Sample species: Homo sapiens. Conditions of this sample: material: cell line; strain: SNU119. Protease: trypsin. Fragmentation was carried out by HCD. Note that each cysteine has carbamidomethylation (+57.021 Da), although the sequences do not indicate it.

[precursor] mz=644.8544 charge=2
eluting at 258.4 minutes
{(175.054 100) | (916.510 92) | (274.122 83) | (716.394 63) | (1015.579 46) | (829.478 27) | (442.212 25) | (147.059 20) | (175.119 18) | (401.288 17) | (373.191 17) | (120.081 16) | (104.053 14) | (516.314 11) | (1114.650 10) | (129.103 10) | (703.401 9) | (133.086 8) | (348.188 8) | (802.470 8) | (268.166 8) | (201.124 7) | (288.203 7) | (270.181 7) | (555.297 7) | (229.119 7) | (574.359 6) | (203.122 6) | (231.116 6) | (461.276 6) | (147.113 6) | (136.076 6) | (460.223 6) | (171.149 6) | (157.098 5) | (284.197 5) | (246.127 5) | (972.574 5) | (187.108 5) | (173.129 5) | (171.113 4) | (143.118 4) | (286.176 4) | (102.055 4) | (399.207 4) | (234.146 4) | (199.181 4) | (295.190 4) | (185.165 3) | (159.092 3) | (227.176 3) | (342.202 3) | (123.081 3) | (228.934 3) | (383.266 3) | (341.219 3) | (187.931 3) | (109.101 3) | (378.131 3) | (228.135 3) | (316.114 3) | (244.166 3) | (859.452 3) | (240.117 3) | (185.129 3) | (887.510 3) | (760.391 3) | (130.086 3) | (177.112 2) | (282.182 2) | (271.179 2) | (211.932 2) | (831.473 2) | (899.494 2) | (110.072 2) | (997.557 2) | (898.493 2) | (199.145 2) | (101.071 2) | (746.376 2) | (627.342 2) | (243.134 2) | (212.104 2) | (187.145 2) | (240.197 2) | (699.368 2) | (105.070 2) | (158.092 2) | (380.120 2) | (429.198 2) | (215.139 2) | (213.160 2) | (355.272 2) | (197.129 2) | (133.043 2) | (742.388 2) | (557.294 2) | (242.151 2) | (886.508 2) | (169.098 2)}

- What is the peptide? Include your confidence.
  [+43.0058]-MVVSIAEDLLR
ID confidence: almost certain
Not ruled out: nothing close

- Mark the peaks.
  [(175.119, "y1 +R"), (288.203, "y2 +L"), (401.288, "y3 +L"), (516.314, "y4 +D"), (716.394, "y6 +AE"), (829.478, "y7 +I"), (916.510, "y8 +S"), (1015.579, "y9 +V"), (1114.650, "y10 +V"), (175.054, "b1 +[+43.0058]-M"), (274.122, "b2 +V"), (373.191, "b3 +V"), (460.223, "b4 +S"), (158.092, "y1-NH3"), (271.179, "y2-NH3"), (627.342, "y5-H2O"), (699.368, "y6-NH3"), (898.493, "y8-H2O"), (442.212, "b4-H2O"), (555.297, "b5-H2O"), (147.059, "a1"), (246.127, "a2"), (169.098, "internal VS-H2O"), (171.149, "internal VV-CO"), (173.129, "internal SI-CO"), (185.129, "internal IA"), (187.108, "internal VS"), (199.145, "internal VV"), (199.181, "internal LL-CO"), (201.124, "internal SI"), (227.176, "internal LL"), (229.119, "internal DL"), (268.166, "internal VVS-H2O"), (286.176, "internal VVS"), (316.114, "internal AED"), (342.202, "internal DLL"), (429.198, "internal IAED"), (102.055, "imm E"), (104.053, "imm M"), (899.494, "y8-H2O iso1")]